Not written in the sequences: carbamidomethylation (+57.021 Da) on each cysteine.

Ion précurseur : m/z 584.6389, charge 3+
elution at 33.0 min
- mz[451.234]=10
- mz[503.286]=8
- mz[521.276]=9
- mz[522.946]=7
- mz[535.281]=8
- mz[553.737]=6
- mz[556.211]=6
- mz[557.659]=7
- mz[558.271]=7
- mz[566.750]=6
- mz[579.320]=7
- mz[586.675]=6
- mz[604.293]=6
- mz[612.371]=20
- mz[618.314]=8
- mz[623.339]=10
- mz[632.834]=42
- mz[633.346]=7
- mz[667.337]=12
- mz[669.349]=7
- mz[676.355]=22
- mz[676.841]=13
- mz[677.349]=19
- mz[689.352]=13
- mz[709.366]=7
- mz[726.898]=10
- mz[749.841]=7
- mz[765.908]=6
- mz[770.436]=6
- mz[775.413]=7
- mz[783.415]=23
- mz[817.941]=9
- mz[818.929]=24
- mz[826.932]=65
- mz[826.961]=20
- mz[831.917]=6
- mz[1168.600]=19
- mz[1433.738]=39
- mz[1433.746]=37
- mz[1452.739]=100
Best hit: VSLTSPVHVDVDDGRR 0.90
Elemental formula: C73H122N24O26 | Error: -0.8 ppm | Intensity explained: 37% | Cleavages seen: 4 of 15 | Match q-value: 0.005
Explained peaks: 632.834 y(11)^2 | 1452.739 y(13) | 783.415 y(14)^2 | 826.932 y(15)^2 | 667.337 y(12)-H2O^2

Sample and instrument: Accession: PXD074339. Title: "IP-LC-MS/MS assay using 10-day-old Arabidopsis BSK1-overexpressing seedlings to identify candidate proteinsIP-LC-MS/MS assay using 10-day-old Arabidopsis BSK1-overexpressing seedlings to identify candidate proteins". This one is from Arabidopsis thaliana. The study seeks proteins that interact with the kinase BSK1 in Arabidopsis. Sample conditions: material: seedlings; time: 10 days; extract: anti-GFP immunoprecipitation. Digestion enzyme: trypsin. Mass spectrometer: timsTOF Pro. Fragmentation method: CID.